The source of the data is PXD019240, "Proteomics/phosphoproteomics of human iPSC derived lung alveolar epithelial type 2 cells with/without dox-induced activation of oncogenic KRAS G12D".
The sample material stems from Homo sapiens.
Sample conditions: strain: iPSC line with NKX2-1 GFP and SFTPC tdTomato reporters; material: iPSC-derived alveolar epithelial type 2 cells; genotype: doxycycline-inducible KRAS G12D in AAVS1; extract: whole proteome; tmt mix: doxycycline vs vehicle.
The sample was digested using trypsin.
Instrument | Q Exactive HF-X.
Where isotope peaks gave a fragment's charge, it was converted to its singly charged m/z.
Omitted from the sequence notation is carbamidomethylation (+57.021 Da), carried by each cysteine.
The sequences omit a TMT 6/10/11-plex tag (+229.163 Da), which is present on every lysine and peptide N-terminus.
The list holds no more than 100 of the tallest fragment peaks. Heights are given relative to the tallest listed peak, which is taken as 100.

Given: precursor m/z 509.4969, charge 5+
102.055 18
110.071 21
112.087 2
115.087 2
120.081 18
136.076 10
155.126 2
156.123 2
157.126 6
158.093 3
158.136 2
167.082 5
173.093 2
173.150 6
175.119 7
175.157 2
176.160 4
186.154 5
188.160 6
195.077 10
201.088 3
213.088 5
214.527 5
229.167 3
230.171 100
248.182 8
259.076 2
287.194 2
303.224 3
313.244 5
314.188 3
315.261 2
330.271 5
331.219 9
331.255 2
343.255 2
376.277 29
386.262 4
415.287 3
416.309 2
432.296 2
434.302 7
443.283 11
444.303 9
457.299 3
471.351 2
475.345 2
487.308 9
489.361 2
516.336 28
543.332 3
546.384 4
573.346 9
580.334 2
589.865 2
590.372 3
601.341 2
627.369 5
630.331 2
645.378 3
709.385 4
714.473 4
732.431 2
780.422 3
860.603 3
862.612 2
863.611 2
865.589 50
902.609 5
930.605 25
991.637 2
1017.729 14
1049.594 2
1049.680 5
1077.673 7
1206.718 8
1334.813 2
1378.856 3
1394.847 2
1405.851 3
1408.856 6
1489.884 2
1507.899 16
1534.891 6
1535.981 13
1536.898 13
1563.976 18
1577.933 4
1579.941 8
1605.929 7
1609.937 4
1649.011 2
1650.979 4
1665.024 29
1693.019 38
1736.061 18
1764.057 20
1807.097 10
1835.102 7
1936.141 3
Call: TIEKFEKEAAEM(+15.99)GK
Assignment confidence: 99%
Elemental formula: C102[13C]16H195N21[15N]4O33S
Precursor error: -0.3 ppm
Intensity explained: 54%
Bond coverage: 12 of 13
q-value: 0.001
Residues whose order the peaks leave open: M12-G13
Explained peaks:
102.06	E immonium
120.08	F immonium
230.17	whole tag
303.22	a1
331.22	b1
376.28	y1
415.29	y2-H2O
416.31	a2
444.30	b2
516.34	y3-CH4SO
573.35	b3
580.33	y3
645.38	y4-CH4SO
780.42	y5
902.61	a4
930.61	b4
991.64	internal KFEK
1049.68	a5
1077.67	b5
1206.72	b6
1535.98	a7
1563.98	b7
1665.02	a8
1693.02	b8
1736.06	a9
1764.06	b9
1807.10	a10
1835.10	b10